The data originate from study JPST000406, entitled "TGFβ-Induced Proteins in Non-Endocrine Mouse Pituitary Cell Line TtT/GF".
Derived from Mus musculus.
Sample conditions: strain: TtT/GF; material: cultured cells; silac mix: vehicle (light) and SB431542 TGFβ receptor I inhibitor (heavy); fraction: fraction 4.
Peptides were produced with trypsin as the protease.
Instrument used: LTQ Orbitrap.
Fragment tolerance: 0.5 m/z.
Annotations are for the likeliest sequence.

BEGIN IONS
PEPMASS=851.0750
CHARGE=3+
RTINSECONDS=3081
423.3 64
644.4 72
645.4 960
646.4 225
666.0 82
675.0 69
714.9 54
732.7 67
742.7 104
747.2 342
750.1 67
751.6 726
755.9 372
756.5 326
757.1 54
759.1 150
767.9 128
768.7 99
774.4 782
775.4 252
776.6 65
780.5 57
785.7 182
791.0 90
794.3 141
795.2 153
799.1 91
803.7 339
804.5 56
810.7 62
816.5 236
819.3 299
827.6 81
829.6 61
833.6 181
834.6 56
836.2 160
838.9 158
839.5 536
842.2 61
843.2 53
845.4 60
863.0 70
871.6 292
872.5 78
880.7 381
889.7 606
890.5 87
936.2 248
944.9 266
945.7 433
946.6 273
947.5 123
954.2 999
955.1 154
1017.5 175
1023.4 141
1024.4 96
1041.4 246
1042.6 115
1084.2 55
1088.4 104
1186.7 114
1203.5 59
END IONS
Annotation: [(423.3, "y7^2"), (645.4, "y5"), (646.4, "y5+i"), (666.0, "b14-18^2"), (675.0, "b14^2"), (755.9, "y14^2"), (759.1, "b16-18^2"), (767.9, "b16^2"), (774.4, "y6"), (775.4, "y6+i"), (780.5, "b8"), (803.7, "b17^2"), (889.7, "b19^2"), (944.9, "b20-18^2"), (954.2, "b20^2"), (1017.5, "y9"), (1023.4, "b11-18"), (1041.4, "b11"), (1042.6, "b11+i"), (1084.2, "b22^2"), (1203.5, "y11")]
Best candidate: ETAAAHQASSSPPIDAATAEPYGFR(+6.02)
Probability: 99%
Monoisotopic mass: 2550.2082 Da | Share of listed intensity explained: 46% | Protein: Microtubule-associated protein 1B (Map1b, P14873) | Species: Mus musculus | Order taken from the database: E1-A8, P12-I14, D15-A16, P21-Y22, G23-R25